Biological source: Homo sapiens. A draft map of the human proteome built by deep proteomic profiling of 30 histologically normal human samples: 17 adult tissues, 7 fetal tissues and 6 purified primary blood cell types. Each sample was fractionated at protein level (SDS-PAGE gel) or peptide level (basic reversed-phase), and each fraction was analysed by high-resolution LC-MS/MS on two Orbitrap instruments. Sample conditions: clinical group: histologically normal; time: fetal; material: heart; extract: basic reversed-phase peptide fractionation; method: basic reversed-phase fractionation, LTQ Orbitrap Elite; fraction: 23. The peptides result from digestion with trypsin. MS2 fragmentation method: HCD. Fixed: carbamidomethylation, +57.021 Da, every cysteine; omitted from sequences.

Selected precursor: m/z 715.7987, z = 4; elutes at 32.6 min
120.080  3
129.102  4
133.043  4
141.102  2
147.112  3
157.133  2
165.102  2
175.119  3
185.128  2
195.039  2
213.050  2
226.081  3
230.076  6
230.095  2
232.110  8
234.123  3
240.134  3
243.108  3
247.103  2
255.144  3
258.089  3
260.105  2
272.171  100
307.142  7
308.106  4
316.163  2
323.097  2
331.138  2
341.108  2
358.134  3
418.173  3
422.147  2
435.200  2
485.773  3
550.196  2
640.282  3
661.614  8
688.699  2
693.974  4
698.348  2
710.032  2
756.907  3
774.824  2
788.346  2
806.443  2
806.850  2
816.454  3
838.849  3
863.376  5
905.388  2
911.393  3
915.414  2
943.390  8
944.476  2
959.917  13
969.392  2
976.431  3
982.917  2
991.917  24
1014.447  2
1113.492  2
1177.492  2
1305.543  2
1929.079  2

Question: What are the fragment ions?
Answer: 120.080 immonium F; 129.102 y1-H2O; 133.043 immonium C(cam); 147.112 y1; 213.050 b2-NH3; 230.076 b2; 307.142 y2; 341.108 b3-NH3; 358.134 b3; 418.173 y3-NH3; 422.147 internal NFC; 435.200 y3; 550.196 internal PCYE; 661.614 y15^3; 863.376 y13^2; 905.388 y7-CH4SO; 911.393 y14-CH4SO^2; 943.390 y14^2; 959.917 y15-CH4SO^2; 969.392 y7; 976.431 y8-CH4SO; 982.917 y15-H2O^2; 991.917 y15^2; 1113.492 y9-CH4SO; 1177.492 y9; 1305.543 y10

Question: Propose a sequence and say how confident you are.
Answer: DNQNFCVPCYEKQHAM(ox)QCVQCK, probability 0.99

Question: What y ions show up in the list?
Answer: y1, y2, y3, y7, y9, y10, y13, y14 and y15.

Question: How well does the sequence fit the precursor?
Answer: +0.1 ppm, based on a calculated m/z of 715.7987.

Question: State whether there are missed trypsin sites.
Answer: The sequence shows 1: after K12.